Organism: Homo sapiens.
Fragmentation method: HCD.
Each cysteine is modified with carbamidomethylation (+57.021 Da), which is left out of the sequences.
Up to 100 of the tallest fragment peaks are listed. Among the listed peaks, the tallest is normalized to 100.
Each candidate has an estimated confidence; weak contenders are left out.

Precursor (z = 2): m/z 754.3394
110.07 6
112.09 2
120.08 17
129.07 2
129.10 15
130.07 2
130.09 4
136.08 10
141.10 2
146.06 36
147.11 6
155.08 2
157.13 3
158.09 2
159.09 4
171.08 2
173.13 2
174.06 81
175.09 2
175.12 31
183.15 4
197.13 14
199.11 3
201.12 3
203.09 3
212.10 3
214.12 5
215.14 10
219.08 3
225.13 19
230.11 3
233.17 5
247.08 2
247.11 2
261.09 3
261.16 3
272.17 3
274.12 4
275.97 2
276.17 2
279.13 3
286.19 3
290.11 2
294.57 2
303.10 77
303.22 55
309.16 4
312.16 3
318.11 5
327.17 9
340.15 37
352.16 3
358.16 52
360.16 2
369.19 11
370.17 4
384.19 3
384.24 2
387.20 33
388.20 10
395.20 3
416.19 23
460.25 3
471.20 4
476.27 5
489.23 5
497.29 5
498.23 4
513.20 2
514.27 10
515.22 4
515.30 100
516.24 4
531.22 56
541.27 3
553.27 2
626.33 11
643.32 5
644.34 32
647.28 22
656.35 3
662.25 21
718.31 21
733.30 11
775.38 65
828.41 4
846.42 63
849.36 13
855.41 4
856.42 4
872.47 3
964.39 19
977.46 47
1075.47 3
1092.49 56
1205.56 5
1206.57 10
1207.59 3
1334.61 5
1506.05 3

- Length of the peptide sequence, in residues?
  Residue count: 12.

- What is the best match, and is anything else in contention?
  (+42.01)-MELDMAMEPDRK (99%)

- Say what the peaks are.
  {"112.09": "imm. R-NH3", "129.10": "y1-H2O+", "130.09": "y1-NH3+", "146.06": "a1+", "147.11": "y1+", "174.06": "b1+", "175.09": "MA-CO internal", "203.09": "MA internal", "219.08": "DM-CO internal", "247.08": "DM internal", "261.09": "ME internal", "286.19": "y2-NH3+", "303.10": "b2+", "303.22": "y2+", "318.11": "DMA internal", "340.15": "ELD-H2O internal", "358.16": "ELD internal", "360.16": "LDM internal", "369.19": "PDR internal", "388.20": "y6++", "416.19": "b3+", "489.23": "y8++", "497.29": "y4-H2O+", "513.20": "b4-H2O+", "515.30": "y4+", "531.22": "b4+", "626.33": "y5-H2O+", "644.34": "y5+", "662.25": "b5+", "733.30": "b6+", "775.38": "y6+", "828.41": "y7-H2O+", "846.42": "y7+", "977.46": "y8+", "1075.47": "y9-NH3+", "1092.49": "y9+", "1205.56": "y10+", "1334.61": "y11+"}

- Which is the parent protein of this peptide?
  Catenin beta-1 (CTNNB1, P35222), residues 8 to 19.

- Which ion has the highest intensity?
  The peak at m/z 515.30 belongs to y4+, i.e. the last 4 residues (PDRK), charge 1+.